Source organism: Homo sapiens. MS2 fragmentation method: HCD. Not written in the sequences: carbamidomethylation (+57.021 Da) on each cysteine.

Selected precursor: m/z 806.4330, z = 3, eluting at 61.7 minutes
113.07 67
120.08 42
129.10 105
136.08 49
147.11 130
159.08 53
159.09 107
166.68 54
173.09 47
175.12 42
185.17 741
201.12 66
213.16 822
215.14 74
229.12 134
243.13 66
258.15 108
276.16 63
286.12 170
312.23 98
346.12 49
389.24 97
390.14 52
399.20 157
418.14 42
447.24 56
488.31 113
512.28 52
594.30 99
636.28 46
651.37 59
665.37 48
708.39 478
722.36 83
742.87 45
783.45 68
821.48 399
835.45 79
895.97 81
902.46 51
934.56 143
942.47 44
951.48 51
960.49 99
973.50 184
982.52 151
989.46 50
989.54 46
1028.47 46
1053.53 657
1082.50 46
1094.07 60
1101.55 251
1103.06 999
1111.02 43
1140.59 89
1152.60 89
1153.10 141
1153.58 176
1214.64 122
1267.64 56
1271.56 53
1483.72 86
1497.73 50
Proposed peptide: IVVWERPASDGGSEILGYVLEK
Estimated confidence: confident
Error: +5.5 ppm; Share of listed intensity explained: 68%; Taxon: Homo sapiens
What each peak is: 1103.06 -> y20^2; 213.16 -> b2; 185.17 -> a2; 1053.53 -> y19^2; 708.39 -> y6; 821.48 -> y7; 934.56 -> y8; 1153.10 -> y21^2 iso1; 147.11 -> y1; 488.31 -> y4; 258.15 -> y2-H2O; 159.09 -> immonium W; 129.10 -> y1-H2O; 960.49 -> y18^2; 312.23 -> b3; 389.24 -> y3; 1152.60 -> y21^2; 1483.72 -> b14; 895.97 -> y17^2; 215.14 -> int(EI-CO); 783.45 -> b6; 243.13 -> int(EI); 276.16 -> y2; 1094.07 -> y20-H2O^2; 651.37 -> y5; 1267.64 -> b12; 159.08 -> int(AS); 951.48 -> y18-H2O^2; 136.08 -> immonium Y